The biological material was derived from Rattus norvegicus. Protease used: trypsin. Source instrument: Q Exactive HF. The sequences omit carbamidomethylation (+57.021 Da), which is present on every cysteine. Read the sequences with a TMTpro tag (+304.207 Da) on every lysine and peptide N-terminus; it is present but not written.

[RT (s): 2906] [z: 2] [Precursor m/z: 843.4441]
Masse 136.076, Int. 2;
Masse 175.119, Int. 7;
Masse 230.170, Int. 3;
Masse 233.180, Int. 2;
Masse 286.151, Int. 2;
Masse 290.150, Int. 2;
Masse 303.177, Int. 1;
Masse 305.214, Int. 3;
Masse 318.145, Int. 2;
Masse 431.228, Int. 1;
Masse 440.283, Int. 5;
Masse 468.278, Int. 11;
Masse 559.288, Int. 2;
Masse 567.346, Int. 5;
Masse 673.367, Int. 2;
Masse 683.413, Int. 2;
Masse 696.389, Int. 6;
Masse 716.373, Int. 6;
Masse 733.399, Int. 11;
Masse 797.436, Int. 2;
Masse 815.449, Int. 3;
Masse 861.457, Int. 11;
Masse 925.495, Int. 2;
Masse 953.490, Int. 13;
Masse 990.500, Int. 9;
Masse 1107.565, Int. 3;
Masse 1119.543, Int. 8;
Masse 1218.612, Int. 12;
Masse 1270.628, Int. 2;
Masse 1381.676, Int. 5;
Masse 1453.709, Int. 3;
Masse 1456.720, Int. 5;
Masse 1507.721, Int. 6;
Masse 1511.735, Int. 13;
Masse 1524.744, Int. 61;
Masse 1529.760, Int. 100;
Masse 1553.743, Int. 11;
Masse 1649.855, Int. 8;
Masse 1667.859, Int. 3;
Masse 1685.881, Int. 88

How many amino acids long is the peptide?
11 residues long.

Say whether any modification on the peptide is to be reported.
Nope.

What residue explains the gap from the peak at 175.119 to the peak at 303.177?
The observed gap, 128.058, agrees with the residue mass of glutamine (Q), 128.059.

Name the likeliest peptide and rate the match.
YVEEQPGYLQR (99%)

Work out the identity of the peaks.
175.119 y(1), 303.177 y(2), 733.399 y(6), 861.457 y(7), 431.228 y(7)++, 990.500 y(8), 1119.543 y(9), 1218.612 y(10), 468.278 b(1), 567.346 b(2), 696.389 b(3), 953.490 b(5), 1107.565 b(7), 1270.628 b(8), 286.151 y(2)-NH3, 716.373 y(6)-NH3, 440.283 a(1), 925.495 a(5), 1685.881 p, 318.145 int(PGY), 559.288 int(PGYLQ), 136.076 imm. Y, 305.214 cleaved tag

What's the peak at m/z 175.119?
The signal at m/z 175.119 corresponds to y(1), namely the last residue (R), charge 1+.

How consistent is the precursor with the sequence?
The calculated m/z equals 843.4445; accordingly, the error equals -0.5 ppm.

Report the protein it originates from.
MICOS complex subunit (Apool, A6IV95), residues 53 to 63 (not unique: other genes encoding it, 1).

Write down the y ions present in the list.
y1, y2, y6, y7, y8, y9 and y10.